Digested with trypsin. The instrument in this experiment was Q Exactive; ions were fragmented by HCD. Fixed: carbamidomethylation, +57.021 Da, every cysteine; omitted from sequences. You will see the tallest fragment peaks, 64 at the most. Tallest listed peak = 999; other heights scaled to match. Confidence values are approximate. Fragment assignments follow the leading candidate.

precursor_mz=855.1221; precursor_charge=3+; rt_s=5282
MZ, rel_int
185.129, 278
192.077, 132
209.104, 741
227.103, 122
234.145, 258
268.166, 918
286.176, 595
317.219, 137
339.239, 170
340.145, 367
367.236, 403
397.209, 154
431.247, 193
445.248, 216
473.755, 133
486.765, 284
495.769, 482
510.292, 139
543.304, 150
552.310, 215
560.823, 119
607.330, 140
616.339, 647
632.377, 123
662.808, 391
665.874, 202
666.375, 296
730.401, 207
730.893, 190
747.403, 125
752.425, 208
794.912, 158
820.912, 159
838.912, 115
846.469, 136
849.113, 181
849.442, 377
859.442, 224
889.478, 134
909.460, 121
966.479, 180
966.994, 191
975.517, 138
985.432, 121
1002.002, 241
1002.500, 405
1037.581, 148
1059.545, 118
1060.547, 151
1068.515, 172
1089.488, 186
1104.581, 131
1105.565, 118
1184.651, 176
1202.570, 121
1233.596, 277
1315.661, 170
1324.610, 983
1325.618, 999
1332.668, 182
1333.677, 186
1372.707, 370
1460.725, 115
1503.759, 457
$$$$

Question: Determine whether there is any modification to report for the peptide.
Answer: None.

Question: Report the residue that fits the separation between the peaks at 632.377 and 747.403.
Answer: Taking the difference yields 115.026, in agreement with aspartate (D), residue mass 115.027.

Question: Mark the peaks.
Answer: y3 +AVK = 317.219, y6 +AML = 632.377, y7 +D = 747.403, y8 +V = 846.469, y9 +E = 975.517, y10 +E = 1104.581, y11 +E = 1233.596, y12 +V = 1332.668, y13 +Q = 1460.725, b6 = 752.425, b7 +H = 889.478, b7++ = 445.248, b8++ +T = 495.769, b9++ +L = 552.310, b10++ +Q = 616.339, b11++ +V = 665.874, b12++ +E = 730.401, b13++ +E = 794.912, b14++ +E = 859.442, b16++ +VD = 966.479, b17++ +A = 1002.002, y12-NH3 = 1315.661, b8-H2O++ = 486.765, b9-H2O++ = 543.304, b10-H2O++ = 607.330, prec-H2O+++ = 849.113, prec-NH3+++ = 849.442, b11++ isotope = 666.375, b17++ isotope = 1002.500, y12 isotope = 1333.677

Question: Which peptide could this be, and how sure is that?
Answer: RPIAQWHTLQVEEEVDAMLAVK - 98%

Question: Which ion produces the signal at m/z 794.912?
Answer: m/z: 794.912 | Ion: b13++ | Description: the first 13 residues (RPIAQWHTLQVEE), charge 2+

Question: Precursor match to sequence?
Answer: A theoretical m/z of 855.1161 puts the error at +7.0 ppm.